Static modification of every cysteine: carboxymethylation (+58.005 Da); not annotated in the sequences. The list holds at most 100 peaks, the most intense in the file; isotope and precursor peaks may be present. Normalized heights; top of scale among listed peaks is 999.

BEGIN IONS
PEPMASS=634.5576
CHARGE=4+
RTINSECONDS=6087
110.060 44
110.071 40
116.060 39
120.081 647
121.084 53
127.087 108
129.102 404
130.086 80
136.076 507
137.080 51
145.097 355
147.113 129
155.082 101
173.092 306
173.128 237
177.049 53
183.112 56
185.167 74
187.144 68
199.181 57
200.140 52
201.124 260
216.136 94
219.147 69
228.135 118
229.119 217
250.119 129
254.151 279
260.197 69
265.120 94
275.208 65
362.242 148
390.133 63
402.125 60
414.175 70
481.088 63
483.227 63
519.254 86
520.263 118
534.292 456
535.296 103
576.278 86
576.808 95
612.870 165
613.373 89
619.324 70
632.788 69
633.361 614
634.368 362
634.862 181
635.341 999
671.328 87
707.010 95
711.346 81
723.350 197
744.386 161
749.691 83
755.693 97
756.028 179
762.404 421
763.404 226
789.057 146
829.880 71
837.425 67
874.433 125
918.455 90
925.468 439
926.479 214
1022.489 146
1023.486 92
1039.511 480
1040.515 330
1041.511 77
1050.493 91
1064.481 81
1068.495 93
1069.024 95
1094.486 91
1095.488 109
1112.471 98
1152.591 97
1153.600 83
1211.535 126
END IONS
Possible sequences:
  ATVECVKDQFGFINYEVGDSKK: high, 90%
Mods: only the fixed ones
Error: +0.5 ppm
Species: Homo sapiens
Observed mass: 2534.201 Da
Residues whose order the peaks leave open: A1-T2, V3-F12, E16-V17, G18-D19
Peak assignments: 147.113 (y1) | 275.208 (y2) | 362.242 (y3) | 534.292 (y5) | 762.404 (y7) | 925.468 (y8) | 1039.511 (y9) | 520.263 (y9²⁺) | 1152.591 (y10) | 576.808 (y10²⁺) | 173.092 (b2) | 129.102 (y1-H2O) | 130.086 (y1-NH3) | 744.386 (y7-H2O) | 1022.489 (y9-NH3) | 155.082 (b2-H2O) | 254.151 (b3-H2O) | 145.097 (a2) | 173.128 (internal TV-CO) | 183.112 (internal TV-H2O) | 200.140 (internal IN-CO) | 201.124 (internal TV) | 216.136 (internal SK) | 228.135 (internal IN) | 229.119 (internal VE) | 390.133 (internal VEC) | 120.081 (imm(F)) | 136.076 (imm(Y)) | 121.084 (imm(F) M+1) | 137.080 (imm(Y) M+1) | 535.296 (y5 M+1) | 763.404 (y7 M+1) | 926.479 (y8 M+1) | 1023.486 (y9-NH3 M+1) | 1040.515 (y9 M+1) | 1041.511 (y9 M+2) | 1153.600 (y10 M+1)

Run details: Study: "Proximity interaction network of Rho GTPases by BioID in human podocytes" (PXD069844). The sample was taken from Homo sapiens. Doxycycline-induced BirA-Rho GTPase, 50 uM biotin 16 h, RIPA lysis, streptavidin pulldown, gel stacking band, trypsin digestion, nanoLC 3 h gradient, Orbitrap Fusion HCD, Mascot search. Conditions of this sample: material: immortalized podocytes, streptavidin pulldown; treatment: BioID bait Cdc42; genotype: wild type. Protease: trypsin. Instrument of acquisition: Orbitrap Fusion.